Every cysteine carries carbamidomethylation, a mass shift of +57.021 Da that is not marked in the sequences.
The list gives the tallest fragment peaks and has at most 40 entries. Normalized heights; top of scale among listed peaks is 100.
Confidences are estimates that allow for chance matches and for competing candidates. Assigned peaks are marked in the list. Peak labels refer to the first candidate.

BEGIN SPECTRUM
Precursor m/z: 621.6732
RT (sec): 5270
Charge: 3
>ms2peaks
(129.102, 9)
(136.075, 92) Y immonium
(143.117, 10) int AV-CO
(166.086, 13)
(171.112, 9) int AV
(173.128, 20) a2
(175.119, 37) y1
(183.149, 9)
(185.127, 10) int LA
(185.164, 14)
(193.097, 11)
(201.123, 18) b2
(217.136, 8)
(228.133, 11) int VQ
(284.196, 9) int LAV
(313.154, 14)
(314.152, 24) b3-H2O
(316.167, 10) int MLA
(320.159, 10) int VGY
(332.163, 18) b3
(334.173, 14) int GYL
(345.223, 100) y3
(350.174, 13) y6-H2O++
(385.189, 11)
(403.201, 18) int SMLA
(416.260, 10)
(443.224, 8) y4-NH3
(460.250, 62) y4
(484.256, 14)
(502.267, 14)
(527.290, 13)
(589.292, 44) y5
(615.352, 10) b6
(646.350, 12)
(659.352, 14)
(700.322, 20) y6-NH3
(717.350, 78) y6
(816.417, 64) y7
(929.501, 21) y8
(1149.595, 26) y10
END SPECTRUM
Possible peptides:
1) ISMLAVVGYLVQEN[+0.9840]GIR (secure, 98%)
Precursor error: +0.3 ppm

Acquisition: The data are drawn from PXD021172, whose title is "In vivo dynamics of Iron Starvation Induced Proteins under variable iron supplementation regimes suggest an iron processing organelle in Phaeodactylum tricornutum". Source organism: Phaeodactylum tricornutum. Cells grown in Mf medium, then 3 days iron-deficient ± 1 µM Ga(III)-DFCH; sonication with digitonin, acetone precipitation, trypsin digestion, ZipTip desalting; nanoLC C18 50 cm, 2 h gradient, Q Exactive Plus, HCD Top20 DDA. Recorded for this sample: material: cells. The proteins were cleaved with trypsin. Recorded on Q Exactive Plus.